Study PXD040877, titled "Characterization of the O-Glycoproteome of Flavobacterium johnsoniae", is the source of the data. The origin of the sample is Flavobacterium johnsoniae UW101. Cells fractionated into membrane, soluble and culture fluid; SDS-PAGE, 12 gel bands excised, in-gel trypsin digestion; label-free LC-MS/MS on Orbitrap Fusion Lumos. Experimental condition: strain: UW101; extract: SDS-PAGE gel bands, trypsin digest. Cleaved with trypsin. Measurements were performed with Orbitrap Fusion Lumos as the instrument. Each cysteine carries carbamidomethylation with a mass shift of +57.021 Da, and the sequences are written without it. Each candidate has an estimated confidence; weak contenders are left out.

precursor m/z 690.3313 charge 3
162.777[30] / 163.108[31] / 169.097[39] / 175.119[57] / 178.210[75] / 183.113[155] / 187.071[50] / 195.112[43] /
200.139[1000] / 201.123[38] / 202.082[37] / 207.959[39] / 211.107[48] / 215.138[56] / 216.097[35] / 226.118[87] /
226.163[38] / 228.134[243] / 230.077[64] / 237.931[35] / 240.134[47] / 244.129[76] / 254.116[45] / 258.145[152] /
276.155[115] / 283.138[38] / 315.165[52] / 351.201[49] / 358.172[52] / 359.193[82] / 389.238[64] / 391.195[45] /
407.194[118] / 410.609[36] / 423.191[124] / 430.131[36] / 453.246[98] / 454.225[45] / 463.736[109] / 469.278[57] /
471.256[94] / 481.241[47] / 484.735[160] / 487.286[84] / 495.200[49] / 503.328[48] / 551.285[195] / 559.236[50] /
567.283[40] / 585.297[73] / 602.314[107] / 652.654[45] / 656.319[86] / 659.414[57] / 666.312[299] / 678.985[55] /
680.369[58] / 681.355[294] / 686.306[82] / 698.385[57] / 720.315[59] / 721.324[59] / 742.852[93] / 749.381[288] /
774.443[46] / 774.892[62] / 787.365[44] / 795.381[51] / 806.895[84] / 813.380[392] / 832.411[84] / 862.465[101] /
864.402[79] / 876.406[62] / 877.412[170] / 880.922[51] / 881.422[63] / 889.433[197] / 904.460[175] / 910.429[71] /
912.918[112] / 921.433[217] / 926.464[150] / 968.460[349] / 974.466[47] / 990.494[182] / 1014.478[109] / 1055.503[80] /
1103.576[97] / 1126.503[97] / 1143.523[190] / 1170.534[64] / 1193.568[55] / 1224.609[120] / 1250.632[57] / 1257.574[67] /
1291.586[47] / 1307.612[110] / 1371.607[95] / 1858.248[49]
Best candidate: NLNDKLNSDELFDKM[Oxidation]EK, probability 99%
Modified residues: oxidation on M15 | Chemical formula: C87H141N23O33S | Calculated mass: 2067.9783 Da | Precursor mass error: -3.0 ppm | Matched intensity: 63% | Bonds covered: 14 of 16 | Observed mass: 2067.972 Da
Peak assignments: a2 at 200.139 | y6 at 813.380 | y5 at 666.312 | b6-NH3 at 681.355 | y6-CH4SO at 749.381 | b2 at 228.134 | y15^2 at 921.433 | y15-CH4SO^2 at 889.433 | y4 at 551.285 | b10 at 1143.523 | y2-H2O at 258.145 | y7 at 926.464 | y3 at 423.191 | y6^2 at 407.194 | y2 at 276.155 | y15-NH3^2 at 912.918 | y11-CH4SO at 1307.612 | b9 at 1014.478 | y7^2 at 463.736 | y5-CH4SO at 602.314 | y7-CH4SO at 862.465 | b10-NH3 at 1126.503 | y11 at 1371.607 | internal LNDK at 471.256 | y12^2 at 742.852 | y13^2 at 806.895 | y4-CH4SO at 487.286 | y14-CH4SO^2 at 832.411 | y3-CH4SO at 359.193 | y11^2 at 686.306 | y8 at 1055.503 | y14^2 at 864.402 | internal DK at 244.129 | b5 at 585.297 | y10 at 1257.574 | internal ND at 230.077 | y9 at 1170.534 | b6-H2O at 680.369 | b6 at 698.385 | y10-CH4SO at 1193.568 | internal NDK at 358.172 | internal LNS at 315.165 | b2-NH3 at 211.107 | internal FDK at 391.195 | b5-H2O at 567.283 | internal NS at 202.082